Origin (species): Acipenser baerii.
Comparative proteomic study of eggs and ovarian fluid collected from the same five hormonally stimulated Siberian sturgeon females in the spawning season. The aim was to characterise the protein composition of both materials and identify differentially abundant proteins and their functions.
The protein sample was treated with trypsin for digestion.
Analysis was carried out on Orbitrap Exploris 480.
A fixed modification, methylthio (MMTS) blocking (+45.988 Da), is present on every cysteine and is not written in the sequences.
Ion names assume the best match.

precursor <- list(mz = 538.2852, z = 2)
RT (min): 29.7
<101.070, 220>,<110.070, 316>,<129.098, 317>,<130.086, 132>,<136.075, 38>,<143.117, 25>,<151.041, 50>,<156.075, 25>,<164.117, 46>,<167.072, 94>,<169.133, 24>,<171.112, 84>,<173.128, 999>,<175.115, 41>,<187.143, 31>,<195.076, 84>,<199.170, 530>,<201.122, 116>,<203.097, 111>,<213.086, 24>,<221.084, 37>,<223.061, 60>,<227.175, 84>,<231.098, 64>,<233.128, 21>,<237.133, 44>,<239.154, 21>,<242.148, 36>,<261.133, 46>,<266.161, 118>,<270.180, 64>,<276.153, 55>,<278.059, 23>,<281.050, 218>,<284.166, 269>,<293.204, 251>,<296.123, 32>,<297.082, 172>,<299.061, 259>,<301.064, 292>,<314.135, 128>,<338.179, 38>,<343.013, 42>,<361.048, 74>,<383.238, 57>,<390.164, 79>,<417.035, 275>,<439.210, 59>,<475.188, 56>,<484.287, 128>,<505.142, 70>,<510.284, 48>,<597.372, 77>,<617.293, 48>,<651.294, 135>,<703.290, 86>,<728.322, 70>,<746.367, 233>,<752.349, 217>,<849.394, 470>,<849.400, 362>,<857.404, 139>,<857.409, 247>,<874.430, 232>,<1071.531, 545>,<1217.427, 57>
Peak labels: 276.153 (y(2)), 439.210 (y(3)), 651.294 (y(5)), 752.349 (y(6)), 849.400 (y(7)), 227.175 (b(2)), 130.086 (y(1)-NH3), 136.075 (Y immonium)
Peptide candidates:
  LIPTDPYEK, 0.90
PTMs: none | Calculated monoisotopic mass: 1074.5597 Da | Mass error: -3.6 ppm | Matched intensity: 11% | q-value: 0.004 | Stretches of unproven order: D5-P6, E8-K9